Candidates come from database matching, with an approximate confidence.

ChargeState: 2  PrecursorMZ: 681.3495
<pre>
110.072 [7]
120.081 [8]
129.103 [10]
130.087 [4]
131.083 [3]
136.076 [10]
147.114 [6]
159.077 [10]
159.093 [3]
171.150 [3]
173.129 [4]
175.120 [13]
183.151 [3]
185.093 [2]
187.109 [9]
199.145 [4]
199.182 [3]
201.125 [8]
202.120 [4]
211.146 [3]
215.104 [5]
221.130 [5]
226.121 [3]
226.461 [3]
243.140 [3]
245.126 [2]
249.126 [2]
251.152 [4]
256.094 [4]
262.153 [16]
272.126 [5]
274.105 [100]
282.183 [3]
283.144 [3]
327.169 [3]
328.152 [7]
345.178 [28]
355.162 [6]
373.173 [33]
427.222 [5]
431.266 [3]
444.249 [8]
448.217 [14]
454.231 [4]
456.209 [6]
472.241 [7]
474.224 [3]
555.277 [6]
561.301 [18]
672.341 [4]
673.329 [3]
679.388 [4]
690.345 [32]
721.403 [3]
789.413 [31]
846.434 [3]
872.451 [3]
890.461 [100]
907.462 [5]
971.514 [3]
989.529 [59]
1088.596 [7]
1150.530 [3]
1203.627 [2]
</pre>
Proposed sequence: TGDVVTVELGESR, probability 0.75; else TGDVVTVEIGESR, probability 0.20
Observed mass: 1360.684 Da
Fragment annotation (first sequence):
a2	131.083
b2	159.077
int VV-28	171.150
int VT-28	173.129
y1	175.120
int DV-28	187.109
int VV	199.145
int VT	201.125
int DV	215.104
y2-17	245.126
b3-18	256.094
y2	262.153
int GDV	272.126
b3	274.105
a4	345.178
b4-18	355.162
b4	373.173
a5	444.249
y4	448.217
b5-18	454.231
b5	472.241
b6-18	555.277
y5	561.301
p-18^2	672.341
y6	690.345
y7	789.413
y8-18	872.451
y8	890.461
b10	971.514
y9	989.529
y10	1088.596
y11	1203.627

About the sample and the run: Digestion of the proteins employed trypsin. Fragmentation | HCD.